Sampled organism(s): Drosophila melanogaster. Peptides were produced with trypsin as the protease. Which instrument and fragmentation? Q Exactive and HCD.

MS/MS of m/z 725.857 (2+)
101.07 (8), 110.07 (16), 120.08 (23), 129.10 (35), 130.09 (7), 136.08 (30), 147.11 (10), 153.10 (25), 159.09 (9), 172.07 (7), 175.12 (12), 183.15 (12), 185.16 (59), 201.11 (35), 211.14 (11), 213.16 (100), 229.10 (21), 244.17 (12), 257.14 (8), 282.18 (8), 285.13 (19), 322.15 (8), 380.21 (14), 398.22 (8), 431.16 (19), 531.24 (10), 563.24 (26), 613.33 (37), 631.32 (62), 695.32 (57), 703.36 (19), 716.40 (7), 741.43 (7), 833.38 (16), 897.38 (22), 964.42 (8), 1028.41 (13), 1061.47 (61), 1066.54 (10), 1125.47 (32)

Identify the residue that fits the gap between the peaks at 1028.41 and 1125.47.
It works out to 97.06, which fits proline (P) (residue mass 97.05).

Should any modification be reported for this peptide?
Yes. The peptide carries the following: oxidation on M11.

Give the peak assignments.
175.12 is y(1) +R, 322.15 is y(2) +M(ox), 695.32 is y(5) +PFE, 897.38 is y(7) +SD, 1028.41 is y(8) +M, 1125.47 is y(9) +P, 563.24 is y(9)^2+, 213.16 is b(2) +VL, 631.32 is y(5)-64, 833.38 is y(7)-64, 964.42 is y(8)-64, 1061.47 is y(9)-64, 531.24 is y(9)-64^2+, 185.16 is a(2), 431.16 is internal-PMSD, 120.08 is Imm-F

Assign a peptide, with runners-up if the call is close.
#1 VLIPMSDPFEM(ox)R, 99%

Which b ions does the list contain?
b2.